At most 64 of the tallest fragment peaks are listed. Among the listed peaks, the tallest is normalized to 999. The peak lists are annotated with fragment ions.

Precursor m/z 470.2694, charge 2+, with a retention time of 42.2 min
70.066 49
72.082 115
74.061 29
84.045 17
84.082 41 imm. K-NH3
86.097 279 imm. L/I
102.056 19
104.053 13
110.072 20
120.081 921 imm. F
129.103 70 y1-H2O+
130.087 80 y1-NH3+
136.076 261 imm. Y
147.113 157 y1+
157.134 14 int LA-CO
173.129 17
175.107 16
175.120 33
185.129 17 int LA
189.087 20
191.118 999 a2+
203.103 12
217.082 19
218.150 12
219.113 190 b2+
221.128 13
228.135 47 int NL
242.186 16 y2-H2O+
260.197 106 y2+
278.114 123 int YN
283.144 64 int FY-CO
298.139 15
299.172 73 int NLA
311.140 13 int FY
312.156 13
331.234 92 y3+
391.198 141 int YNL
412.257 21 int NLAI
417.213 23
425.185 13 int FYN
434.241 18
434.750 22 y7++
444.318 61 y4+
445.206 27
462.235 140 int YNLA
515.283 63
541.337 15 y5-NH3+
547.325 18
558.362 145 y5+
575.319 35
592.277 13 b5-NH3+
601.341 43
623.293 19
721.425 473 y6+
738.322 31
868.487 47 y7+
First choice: AFYNLAIK - firm
Precursor mass error: +1.8 ppm | Intensity explained: 87% | Backbone bonds with an ion: 7 of 7 | Source protein: Neutral metalloproteinase (GPY51_03050, A0A6L9JFS7) | Protein positions: 280-287 | Precursor neutral mass: 938.524 Da

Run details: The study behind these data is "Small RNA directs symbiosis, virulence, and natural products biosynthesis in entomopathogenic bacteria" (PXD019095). Organism of origin: Photorhabdus laumondii. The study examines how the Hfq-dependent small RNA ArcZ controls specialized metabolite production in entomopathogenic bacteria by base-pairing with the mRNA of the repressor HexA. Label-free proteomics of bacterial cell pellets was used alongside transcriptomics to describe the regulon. The enzyme used for digestion was trypsin. Analysis was carried out on Q Exactive.